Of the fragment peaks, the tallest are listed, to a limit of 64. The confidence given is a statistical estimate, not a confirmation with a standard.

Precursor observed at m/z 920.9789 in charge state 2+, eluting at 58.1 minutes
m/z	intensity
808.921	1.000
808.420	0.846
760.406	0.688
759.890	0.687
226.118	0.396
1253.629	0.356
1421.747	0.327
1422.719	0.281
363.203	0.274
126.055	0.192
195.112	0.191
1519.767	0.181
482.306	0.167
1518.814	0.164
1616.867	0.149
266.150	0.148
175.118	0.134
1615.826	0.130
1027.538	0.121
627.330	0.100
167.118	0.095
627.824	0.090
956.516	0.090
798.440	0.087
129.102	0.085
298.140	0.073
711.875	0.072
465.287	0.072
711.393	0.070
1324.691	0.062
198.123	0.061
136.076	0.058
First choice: PQPPPAPEASASASAPPLR
P(correct): 99%
Mods: none | Formula: C81H129N23O26 | Calculated mass: 1839.9479 Da | Error: -2.5 ppm | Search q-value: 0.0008 | Source protein: Synaptic vesicle membrane protein VAT-1 homolog (Vat1, Q3MIE4) | Protein positions: 42-60 | Species: Rattus norvegicus | Observed mass: 1839.943 Da | Specificity: one end was not made by the enzyme | Order not shown by the fragments: P1-Q2, P7-E8, S10-A11, S12-A15, P16-L18
Ion assignments:
167.118	int. PP-CO
175.118	y_1
195.112	int. PP
198.123	a_2
226.118	b_2
266.150	int. PPA
298.140	int. APE
363.203	int. PPPA
465.287	y_4-NH3
482.306	y_4
627.330	y_13^2
759.890	y_16^2
798.440	y_8
808.420	y_17^2
808.921	y_17^2 M+1
956.516	y_10
1027.538	y_11
1253.629	y_13
1324.691	y_14
1421.747	y_15
1518.814	y_16
1615.826	y_17

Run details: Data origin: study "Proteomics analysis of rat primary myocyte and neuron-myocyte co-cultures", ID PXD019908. The specimen is from Rattus norvegicus. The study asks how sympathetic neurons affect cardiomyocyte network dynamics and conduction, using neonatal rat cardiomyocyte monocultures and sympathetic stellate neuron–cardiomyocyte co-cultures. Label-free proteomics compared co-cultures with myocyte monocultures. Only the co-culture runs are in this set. Cell lysates run briefly into SDS-PAGE, in-gel reduction, alkylation and trypsin digestion; nanoLC on 50 cm C18 column with 2 h gradient, Q Exactive label-free DDA. Digestion protease: trypsin. Spectrometer: Q Exactive.